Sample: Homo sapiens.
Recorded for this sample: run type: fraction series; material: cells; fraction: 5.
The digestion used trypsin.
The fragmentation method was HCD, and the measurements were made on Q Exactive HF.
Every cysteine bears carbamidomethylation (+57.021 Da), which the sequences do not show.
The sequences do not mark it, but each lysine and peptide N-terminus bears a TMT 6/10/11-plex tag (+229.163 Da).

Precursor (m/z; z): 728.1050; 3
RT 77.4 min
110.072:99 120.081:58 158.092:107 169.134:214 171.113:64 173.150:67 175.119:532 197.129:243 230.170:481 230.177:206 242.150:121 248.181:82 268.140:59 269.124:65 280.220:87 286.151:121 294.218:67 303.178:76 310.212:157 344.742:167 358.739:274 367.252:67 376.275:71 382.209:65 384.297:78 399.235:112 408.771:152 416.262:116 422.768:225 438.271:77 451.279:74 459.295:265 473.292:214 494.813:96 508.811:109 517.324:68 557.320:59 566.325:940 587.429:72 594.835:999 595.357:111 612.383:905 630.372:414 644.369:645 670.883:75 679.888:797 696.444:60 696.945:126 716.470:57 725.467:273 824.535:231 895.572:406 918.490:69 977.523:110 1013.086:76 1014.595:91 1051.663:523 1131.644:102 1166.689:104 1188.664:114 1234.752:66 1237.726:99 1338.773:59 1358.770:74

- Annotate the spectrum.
  y(1) (175.119), y(2) (303.178), y(3) (416.262), y(5) (612.383), y(6) (725.467), y(7) (824.535), y(8) (895.572), y(10) (1051.663), y(11) (1166.689), y(12) (1237.726), y(13) (1338.773), b(1) (587.429), b(1)^2 (294.218), b(2) (716.470), b(2)^2 (358.739), b(3)^2 (422.768), b(4)^2 (473.292), b(5)^2 (508.811), b(6) (1131.644), b(6)^2 (566.325), b(7) (1188.664), b(7)^2 (594.835), b(8)^2 (644.369), b(9) (1358.770), b(9)^2 (679.888), y(1)-NH3 (158.092), y(2)-NH3 (286.151), y(3)-NH3 (399.235), y(5)-NH3 (595.357), b(6)-H2O^2 (557.320), b(9)-H2O^2 (670.883), PV-CO internal (169.134), VA internal (171.113), PV internal (197.129), LQ internal (242.150), VIP internal (310.212), PVLQ internal (438.271), whole tag (230.170)

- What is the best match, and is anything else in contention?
  KEQTADGVAVIPVLQR 0.99

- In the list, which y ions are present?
  y1, y2, y3, y5, y6, y7, y8, y10, y11, y12 and y13.

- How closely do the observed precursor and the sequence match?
  m/z calculated: 728.1035. Resulting error: +2.0 ppm.

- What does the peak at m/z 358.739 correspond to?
  The ion at m/z 358.739 is b(2)^2, corresponding to the first 2 residues (KE), charge 2+.